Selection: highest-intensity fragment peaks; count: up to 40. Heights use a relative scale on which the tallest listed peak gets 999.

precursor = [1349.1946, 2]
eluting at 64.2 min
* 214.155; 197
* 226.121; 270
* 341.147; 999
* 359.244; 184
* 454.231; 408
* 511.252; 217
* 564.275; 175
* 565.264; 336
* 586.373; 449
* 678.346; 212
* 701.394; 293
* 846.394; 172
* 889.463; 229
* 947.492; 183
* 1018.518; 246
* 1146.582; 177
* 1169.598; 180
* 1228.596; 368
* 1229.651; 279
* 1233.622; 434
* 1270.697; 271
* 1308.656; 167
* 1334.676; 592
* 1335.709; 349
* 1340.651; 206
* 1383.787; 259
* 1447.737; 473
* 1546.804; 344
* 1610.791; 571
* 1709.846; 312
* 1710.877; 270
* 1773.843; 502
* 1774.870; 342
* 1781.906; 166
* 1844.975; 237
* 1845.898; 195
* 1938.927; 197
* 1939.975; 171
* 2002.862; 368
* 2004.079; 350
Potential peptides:
- QLPQDLGTAYYLTSQAM[Oxidation]VDNLALR	highly likely
Molecular formula: C118H189N31O39S
Explained intensity: 50%
Backbone bonds with an ion: 12 of 23
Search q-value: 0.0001
Protein match: Enoyl-CoA hydratase domain-containing protein 3, mitochondrial (ECHDC3, Q96DC8)
Location: 258-281
Order not shown by the fragments: Q1-L2, P3-A9, M17-V18, N20-L21, A22-R24
Assigned peaks:
| m/z | ion |
|---|---|
| 214.16 | a2 |
| 359.24 | y3 |
| 511.25 | internal-AYYL |
| 564.28 | b5-18 |
| 565.26 | b5-17 |
| 586.37 | y5 |
| 678.35 | b6-17 |
| 701.39 | y6 |
| 947.49 | y8 |
| 1018.52 | y9 |
| 1146.58 | y10 |
| 1228.60 | y22^2+ |
| 1233.62 | y11 |
| 1334.68 | y12 |
| 1340.65 | p-17^2+ |
| 1447.74 | y13 |
| 1546.80 | y14-64 |
| 1610.79 | y14 |
| 1773.84 | y15 |

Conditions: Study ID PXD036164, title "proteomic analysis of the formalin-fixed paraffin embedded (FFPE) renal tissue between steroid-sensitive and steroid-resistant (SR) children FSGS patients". Sample origin: Homo sapiens. Conditions of this sample: material: kidney biopsy, formalin-fixed paraffin-embedded; clinical group: focal segmental glomerulosclerosis (children). Peptides were generated by digestion with trypsin. The spectra come from Q Exactive HF, and fragmentation was by HCD.